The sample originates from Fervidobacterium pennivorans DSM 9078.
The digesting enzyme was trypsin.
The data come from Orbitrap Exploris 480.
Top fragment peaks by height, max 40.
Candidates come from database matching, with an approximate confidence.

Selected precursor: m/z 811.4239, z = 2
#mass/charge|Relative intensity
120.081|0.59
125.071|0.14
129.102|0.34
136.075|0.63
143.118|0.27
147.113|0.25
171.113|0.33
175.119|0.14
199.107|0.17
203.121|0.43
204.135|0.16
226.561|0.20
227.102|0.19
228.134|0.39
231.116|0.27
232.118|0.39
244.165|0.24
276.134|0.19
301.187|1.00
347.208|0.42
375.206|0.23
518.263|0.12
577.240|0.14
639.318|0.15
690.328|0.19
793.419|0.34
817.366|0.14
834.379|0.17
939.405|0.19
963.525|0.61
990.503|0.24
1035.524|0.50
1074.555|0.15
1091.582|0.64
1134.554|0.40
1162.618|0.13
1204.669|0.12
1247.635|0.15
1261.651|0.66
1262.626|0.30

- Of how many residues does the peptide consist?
  16 amino acid residues.

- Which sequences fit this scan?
  VAGFIGSPSMNFIPGK (0.99)

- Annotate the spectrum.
  147.113 is y1 | 204.135 is y2 | 301.187 is y3 | 990.503 is y9 | 1134.554 is y11 | 1247.635 is y12 | 171.113 is b2 | 228.134 is b3 | 375.206 is b4 | 129.102 is y1-H2O | 143.118 is a2 | 347.208 is a4 | 276.134 is int(AGF) | 577.240 is int(PSMNF) | 690.328 is int(PSMNFI) | 120.081 is immonium F